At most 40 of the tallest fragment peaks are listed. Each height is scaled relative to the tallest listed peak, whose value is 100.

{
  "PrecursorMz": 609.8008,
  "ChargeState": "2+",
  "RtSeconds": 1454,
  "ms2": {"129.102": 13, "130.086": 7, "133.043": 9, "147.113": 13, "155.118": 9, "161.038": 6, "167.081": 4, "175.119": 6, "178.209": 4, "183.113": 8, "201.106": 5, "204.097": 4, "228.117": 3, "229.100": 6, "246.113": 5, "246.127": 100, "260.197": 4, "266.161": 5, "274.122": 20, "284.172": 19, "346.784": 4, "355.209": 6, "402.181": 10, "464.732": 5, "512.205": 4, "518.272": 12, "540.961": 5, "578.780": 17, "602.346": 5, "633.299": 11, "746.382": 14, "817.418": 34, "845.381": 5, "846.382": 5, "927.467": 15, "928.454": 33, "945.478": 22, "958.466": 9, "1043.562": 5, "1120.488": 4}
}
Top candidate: C[+57.0215]IQALDYAHK
How sure: near certain, 99%
Also possible: nothing close
PTMs: carbamidomethylation on C1 | Formula: C53H83N15O16S | Calculated mass: 1217.5863 Da | Mass error: +0.6 ppm | Protein: Carboxyl-terminal processing peptidase-3 (Fjoh_0972, A5FLB4) | Species: Flavobacterium johnsoniae | Stretches of unproven order: C1-I2
Ions assigned:
mz,ion
147.113,y1
284.172,y2
355.209,y3
518.272,y4
633.299,y5
746.382,y6
817.418,y7
945.478,y8
274.122,b2
402.181,b3
129.102,y1-H2O
130.086,y1-NH3
266.161,y2-H2O
927.467,y8-H2O
928.454,y8-NH3
464.732,y8-NH3 2+
846.382,b7-H2O
133.043,a1
246.127,a2

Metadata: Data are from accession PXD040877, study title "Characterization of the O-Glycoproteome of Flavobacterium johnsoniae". Derived from Flavobacterium johnsoniae UW101. Conditions of this sample: strain: UW101; extract: SDS-PAGE gel bands, trypsin digest. Cleavage enzyme: trypsin. The mass spectrometer used for acquisition was Orbitrap Fusion Lumos.